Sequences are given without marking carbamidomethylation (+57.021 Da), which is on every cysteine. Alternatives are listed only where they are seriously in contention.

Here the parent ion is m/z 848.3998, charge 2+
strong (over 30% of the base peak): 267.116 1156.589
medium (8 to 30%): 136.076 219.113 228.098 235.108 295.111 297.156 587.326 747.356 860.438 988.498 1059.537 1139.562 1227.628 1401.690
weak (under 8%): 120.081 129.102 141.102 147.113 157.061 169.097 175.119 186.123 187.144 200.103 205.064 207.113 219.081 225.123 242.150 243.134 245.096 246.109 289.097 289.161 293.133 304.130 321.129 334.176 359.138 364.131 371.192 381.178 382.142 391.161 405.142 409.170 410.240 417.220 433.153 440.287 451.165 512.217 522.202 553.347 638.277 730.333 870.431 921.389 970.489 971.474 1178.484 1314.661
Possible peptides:
#1 YMSSAPAQLCGLQNR, firm, 99%
Modifications: only the fixed ones | Molecular formula: C70H114N22O23S2 | Monoisotopic mass: 1694.7869 Da | Error: -1.1 ppm | Matched intensity: 73% | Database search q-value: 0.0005 | Observed mass: 1694.785 Da | Residues the ladder does not order: Y1-M2, G11-L12
Peak annotations:
- 1156.59: y10
- 267.12: a2
- 136.08: Y immonium
- 747.36: y6
- 860.44: y7
- 297.16: int PAQ
- 1401.69: y13
- 295.11: b2
- 1139.56: y10-NH3
- 587.33: y5
- 988.50: y8
- 1227.63: y11
- 1059.54: y9
- 228.10: int SSA-H2O
- 175.12: y1
- 169.10: int AP
- 1314.66: y12
- 141.10: int AP-CO
- 417.22: y3
- 289.16: y2
- 382.14: b3
- 242.15: int QL
- 971.47: y8-NH3
- 219.08: int MS
- 246.11: int SSA
- 410.24: int PAQL
- 364.13: b3-H2O
- 451.17: b4-H2O
- 200.10: int AQ
- 730.33: y6-NH3
- 522.20: b5-H2O

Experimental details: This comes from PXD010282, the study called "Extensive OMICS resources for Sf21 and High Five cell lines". The study covers Spodoptera frugiperda and Trichoplusia ni. Sample conditions: strain: Sf21; material: cells; extract: tryptic peptides, high pH reversed-phase prefractionated; method: MaxQuant Andromeda peak list, HCD FTMS. The digesting enzyme was trypsin. Processing: isotope clusters collapsed and converted to charge 1; other peaks left as measured.